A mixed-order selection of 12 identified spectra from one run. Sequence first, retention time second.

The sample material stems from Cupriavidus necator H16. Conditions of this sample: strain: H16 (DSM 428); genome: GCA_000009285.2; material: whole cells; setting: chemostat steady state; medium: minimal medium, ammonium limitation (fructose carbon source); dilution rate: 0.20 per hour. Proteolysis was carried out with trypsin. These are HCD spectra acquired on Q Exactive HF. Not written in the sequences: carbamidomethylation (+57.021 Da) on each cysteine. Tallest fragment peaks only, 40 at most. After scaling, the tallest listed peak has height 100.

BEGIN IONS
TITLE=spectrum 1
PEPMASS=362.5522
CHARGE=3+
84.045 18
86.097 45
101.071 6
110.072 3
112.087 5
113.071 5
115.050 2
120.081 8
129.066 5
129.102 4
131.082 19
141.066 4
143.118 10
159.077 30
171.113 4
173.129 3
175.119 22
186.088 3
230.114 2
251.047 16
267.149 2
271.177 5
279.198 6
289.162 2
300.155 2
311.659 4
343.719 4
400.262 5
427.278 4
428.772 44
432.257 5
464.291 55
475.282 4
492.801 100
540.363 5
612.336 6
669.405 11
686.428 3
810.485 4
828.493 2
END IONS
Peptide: TGAGIELLRR
Match confidence: secure, 99%
Peak labels:
84.05 imm. E-18
86.10 imm. L/I
101.07 int. GA-28
112.09 imm. R-17
129.07 int. GA
131.08 a2
141.07 b2-18
143.12 int. GI-28
159.08 b2
171.11 int. GI
175.12 y1
186.09 int. GAG
230.11 b3
279.20 y4^2+
300.16 int. GIE
343.72 y5^2+
400.26 y6^2+
427.28 y3-17
428.77 y7^2+
464.29 y8^2+
492.80 y9^2+
540.36 y4-17
669.41 y5-17
686.43 y5
Recorded at 30.4 min

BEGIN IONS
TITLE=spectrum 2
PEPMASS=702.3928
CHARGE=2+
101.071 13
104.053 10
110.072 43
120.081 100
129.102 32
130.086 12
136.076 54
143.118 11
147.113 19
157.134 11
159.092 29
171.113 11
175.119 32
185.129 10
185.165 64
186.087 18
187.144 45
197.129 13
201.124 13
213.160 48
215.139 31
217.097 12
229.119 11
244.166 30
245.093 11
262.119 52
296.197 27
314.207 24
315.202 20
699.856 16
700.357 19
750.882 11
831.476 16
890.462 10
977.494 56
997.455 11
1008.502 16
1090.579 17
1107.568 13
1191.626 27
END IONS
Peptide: VLTISDFEALAPK
Match confidence: secure, 99%
Peak labels:
120.08 imm. F
129.10 y1-18
130.09 y1-17
147.11 y1
157.13 int. AL-28
185.13 int. AL
185.17 a2
187.14 int. LT-28
197.13 int. LT-18
201.12 int. IS
213.16 b2
215.14 int. LT
244.17 y2
296.20 b3-18
314.21 b3
315.20 y3
890.46 y8
977.49 y9
1090.58 y10
1191.63 y11
Recorded at 58.5 min

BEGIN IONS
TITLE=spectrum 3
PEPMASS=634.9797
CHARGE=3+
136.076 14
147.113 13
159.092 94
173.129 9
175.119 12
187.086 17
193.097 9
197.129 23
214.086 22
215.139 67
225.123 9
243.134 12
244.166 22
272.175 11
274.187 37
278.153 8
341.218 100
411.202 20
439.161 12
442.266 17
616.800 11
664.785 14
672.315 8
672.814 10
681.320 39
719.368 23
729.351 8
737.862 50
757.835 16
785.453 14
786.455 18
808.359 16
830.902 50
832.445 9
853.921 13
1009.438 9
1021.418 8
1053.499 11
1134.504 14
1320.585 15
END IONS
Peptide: ELWIEREDFNETPPK
Match confidence: secure, 99%
Peak labels:
147.11 y1
159.09 imm. W
215.14 a2
225.12 b2-18
243.13 b2
244.17 y2
341.22 y3
411.20 b3-18
442.27 y4
616.80 y10^2+
672.32 y11-18^2+
672.81 y11-17^2+
681.32 y11^2+
729.35 y12-17^2+
737.86 y12^2+
830.90 y13^2+
1053.50 b8-18
Recorded at 41.7 min

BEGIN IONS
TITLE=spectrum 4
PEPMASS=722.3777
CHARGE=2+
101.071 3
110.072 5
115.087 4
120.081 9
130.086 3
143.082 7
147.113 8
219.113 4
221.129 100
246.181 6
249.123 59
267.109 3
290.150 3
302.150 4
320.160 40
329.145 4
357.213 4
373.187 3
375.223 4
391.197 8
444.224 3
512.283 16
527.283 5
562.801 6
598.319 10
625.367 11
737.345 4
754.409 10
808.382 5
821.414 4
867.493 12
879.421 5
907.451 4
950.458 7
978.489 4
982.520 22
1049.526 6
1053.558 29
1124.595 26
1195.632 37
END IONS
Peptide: TFAAADLELHEVK
Match confidence: secure, 99%
Peak labels:
110.07 imm. H
115.09 int. AA-28
120.08 imm. F
130.09 y1-17
143.08 int. AA
147.11 y1
219.11 int. FA
221.13 a2
246.18 y2
249.12 b2
267.11 int. HE
290.15 int. FAA
302.15 b3-18
320.16 b3
329.15 int. AAAD
357.21 y3-18
373.19 b4-18
375.22 y3
391.20 b4
444.22 b5-18
512.28 y4
527.28 y9^2+
562.80 y10^2+
598.32 y11^2+
625.37 y5
754.41 y6
867.49 y7
982.52 y8
1053.56 y9
1124.60 y10
1195.63 y11
Recorded at 37.1 min

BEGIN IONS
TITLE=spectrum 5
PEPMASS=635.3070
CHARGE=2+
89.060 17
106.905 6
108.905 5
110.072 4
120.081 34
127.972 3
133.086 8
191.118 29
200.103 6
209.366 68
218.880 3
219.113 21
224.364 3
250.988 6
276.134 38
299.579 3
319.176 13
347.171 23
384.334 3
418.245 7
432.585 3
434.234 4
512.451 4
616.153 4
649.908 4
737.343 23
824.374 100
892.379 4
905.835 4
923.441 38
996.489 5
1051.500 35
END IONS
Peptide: FAGAVSSSEASTR
Match confidence: secure, 99%
Peak labels:
120.08 imm. F
191.12 a2
200.10 int. AGA
219.11 b2
276.13 b3
319.18 a4
347.17 b4
434.23 y4
737.34 y7
824.37 y8
923.44 y9
1051.50 y11
Recorded at 21.1 min

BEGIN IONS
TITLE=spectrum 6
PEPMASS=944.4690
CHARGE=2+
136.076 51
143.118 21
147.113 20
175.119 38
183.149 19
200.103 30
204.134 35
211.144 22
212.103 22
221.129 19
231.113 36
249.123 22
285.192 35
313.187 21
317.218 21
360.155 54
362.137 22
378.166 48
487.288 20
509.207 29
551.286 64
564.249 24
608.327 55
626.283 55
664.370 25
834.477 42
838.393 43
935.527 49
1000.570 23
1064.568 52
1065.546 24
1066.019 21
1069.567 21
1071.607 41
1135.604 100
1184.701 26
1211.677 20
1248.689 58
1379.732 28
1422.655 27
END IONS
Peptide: FTEMMLAETGLISM[Oxidation]IGK
Match confidence: secure, 99%
Peak labels:
147.11 y1
204.13 y2
221.13 a2
231.11 b2-18
249.12 b2
317.22 y3
360.16 b3-18
362.14 int. TEM
378.17 b3
487.29 y5-64
509.21 b4
551.29 y5
664.37 y6
834.48 y8
935.53 y9
1000.57 y10-64
1064.57 y10
1071.61 y11-64
1135.60 y11
1248.69 y12
1379.73 y13
Recorded at 60.6 min

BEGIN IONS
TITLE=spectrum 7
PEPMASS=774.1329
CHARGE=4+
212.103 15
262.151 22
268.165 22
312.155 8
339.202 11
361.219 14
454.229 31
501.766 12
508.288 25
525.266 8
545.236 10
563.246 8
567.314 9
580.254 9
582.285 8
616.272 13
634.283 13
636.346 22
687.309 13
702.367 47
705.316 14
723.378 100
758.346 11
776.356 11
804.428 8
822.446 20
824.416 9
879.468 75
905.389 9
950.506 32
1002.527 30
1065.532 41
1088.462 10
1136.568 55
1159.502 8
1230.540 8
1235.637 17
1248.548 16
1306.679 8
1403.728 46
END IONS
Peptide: GTAFDAAAAEGGSAAVETLPAVADAGVSQFVSR
Match confidence: secure, 99%
Peak labels:
212.10 b3-18
262.15 y2
268.17 int. PAV
339.20 int. PAVA
361.22 y3
454.23 int. PAVAD
508.29 y4
525.27 int. PAVADA
545.24 b6-18
563.25 b6
616.27 b7-18
634.28 b7
636.35 y5
687.31 b8-18
702.37 y14^2+
705.32 b8
723.38 y6
758.35 b9-18
776.36 b9
804.43 y7-18
822.45 y7
879.47 y8
950.51 y9
1065.53 y10
1088.46 b13-18
1136.57 y11
1159.50 b14-18
1230.54 b15-18
1235.64 y12
1248.55 b15
1306.68 y13
1403.73 y14
Recorded at 62.2 min

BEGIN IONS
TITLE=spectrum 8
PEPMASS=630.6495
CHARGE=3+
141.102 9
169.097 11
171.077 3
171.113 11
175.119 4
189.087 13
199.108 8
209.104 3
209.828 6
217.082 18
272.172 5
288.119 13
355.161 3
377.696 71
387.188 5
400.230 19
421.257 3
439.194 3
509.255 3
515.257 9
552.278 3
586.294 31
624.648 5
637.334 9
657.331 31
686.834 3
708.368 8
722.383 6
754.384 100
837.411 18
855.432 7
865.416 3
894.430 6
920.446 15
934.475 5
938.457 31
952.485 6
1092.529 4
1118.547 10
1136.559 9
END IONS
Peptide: SEAVLHAETPTPAADQPR
Match confidence: secure, 99%
Peak labels:
141.10 int. PA-28
169.10 int. PA
171.11 int. AV
175.12 y1
189.09 a2
199.11 int. TP
209.10 int. HA
217.08 b2
272.17 y2
288.12 b3
355.16 int. PAAD
377.70 y7^2+
387.19 b4
400.23 y3
421.26 int. AVLH
439.19 int. HAET
509.26 b10-18^2+
515.26 y4
586.29 y5
624.65 precursor-18^3+
637.33 b6
657.33 y6
686.83 y13-18^2+
708.37 b7
754.38 y7
837.41 b8
855.43 y8
920.45 b9-18
934.48 y9-18
938.46 b9
952.49 y9
1118.55 b11-18
1136.56 b11
Recorded at 26.1 min

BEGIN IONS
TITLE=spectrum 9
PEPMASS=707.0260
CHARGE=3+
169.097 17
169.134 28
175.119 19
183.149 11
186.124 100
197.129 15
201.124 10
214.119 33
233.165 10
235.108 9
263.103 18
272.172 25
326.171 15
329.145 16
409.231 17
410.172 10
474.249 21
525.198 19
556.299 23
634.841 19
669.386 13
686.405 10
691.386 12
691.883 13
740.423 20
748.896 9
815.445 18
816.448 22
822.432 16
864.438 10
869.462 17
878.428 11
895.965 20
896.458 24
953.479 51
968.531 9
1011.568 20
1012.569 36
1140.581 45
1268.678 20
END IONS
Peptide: NVDFFDIKGDVEALFHPR
Match confidence: secure, 99%
Peak labels:
175.12 y1
186.12 a2
214.12 b2
235.11 int. DF-28
263.10 int. DF
272.17 y2
329.15 b3
409.23 y3
410.17 int. DFF
525.20 int. DFFD
556.30 y4
634.84 y11^2+
669.39 y5
691.39 y12^2+
691.88 y12^2+ isotope
740.42 y6
748.90 y13^2+
822.43 y14^2+
869.46 y7
895.97 y15^2+
953.48 y16^2+
968.53 y8
1140.58 y10
1268.68 y11
Further peaks fit a co-eluting peptide: LVQTM[Oxidation]GTFPLPVEVIPMAR/3 at m/z 705.72, with y4 474.25, y6 686.41, y7 815.45, y9 1011.57
Recorded at 63.3 min

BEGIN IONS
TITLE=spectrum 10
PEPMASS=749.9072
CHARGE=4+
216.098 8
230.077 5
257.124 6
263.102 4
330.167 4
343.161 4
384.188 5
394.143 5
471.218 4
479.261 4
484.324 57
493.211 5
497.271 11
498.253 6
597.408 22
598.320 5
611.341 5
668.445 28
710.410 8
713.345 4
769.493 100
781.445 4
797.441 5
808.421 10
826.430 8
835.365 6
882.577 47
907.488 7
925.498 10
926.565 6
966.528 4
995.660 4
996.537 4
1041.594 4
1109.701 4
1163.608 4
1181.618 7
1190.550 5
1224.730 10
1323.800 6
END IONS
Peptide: GASPALTDLVAGQVDFMVDNLITALPLVR
Match confidence: secure, 99%
Peak labels:
216.10 b3
230.08 int. DN
257.12 int. AGQ
263.10 int. DF
330.17 int. LTD
343.16 int. QVD
384.19 b5
394.14 int. DFM
479.26 b6-18
484.32 y4
493.21 int. VDFM
497.27 b6
498.25 int. PALTD
597.41 y5
598.32 b7
611.34 int. PALTDL
668.45 y6
713.35 b8
769.49 y7
808.42 b9-18
826.43 b9
882.58 y8
907.49 b10-18
925.50 b10
995.66 y9
996.54 b11
1109.70 y10
1163.61 b13-18
1181.62 b13
1224.73 y11
1323.80 y12
Recorded at 93.5 min

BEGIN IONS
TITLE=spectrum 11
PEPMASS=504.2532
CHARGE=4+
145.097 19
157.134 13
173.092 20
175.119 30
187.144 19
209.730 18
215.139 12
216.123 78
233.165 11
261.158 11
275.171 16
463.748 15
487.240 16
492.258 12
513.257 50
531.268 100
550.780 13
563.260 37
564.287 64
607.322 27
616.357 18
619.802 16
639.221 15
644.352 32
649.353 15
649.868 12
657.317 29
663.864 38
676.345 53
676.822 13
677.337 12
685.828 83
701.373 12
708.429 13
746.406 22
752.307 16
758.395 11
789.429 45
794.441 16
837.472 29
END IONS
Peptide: RSWTLGGEGSGHLLCLDR
Match confidence: secure, 99%
Peak labels:
175.12 y1
187.14 int. TL-28
215.14 int. TL
463.75 y7^2+
492.26 y8^2+
513.26 b4-18
531.27 b4
563.26 y4
564.29 y10^2+
616.36 a5
619.80 y11-18^2+
644.35 b5
657.32 y12^2+
676.35 y5
676.82 y13-18^2+
685.83 y13^2+
701.37 b6
758.40 b7
789.43 y6
Recorded at 38.8 min

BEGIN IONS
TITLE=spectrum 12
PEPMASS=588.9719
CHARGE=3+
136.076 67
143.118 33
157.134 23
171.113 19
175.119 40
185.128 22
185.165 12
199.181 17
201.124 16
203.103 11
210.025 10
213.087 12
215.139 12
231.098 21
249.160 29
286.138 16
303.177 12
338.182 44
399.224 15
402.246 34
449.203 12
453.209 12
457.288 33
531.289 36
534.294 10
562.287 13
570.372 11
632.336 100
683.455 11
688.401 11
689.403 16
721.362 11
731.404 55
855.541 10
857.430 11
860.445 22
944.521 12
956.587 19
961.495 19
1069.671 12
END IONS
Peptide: IYDGLLETEVTEVQR
Match confidence: secure, 99%
Peak labels:
136.08 imm. Y
175.12 y1
201.12 int. VT
203.10 int. ET-28
213.09 int. ET-18
231.10 int. ET
249.16 a2
286.14 int. DGL
303.18 y2
399.22 int. DGLL
402.25 y3
449.20 b4
531.29 y4
534.29 a5
562.29 b5
632.34 y5
731.40 y6
860.45 y7
961.50 y8
Further peaks fit a co-eluting peptide: AVQADIVITTALIPGRK/3 at m/z 589.36, with b2 171.11, y4 457.29, y5 570.37, y6 683.46, y8 855.54, y9 956.59, y10 1069.67
Recorded at 49.1 min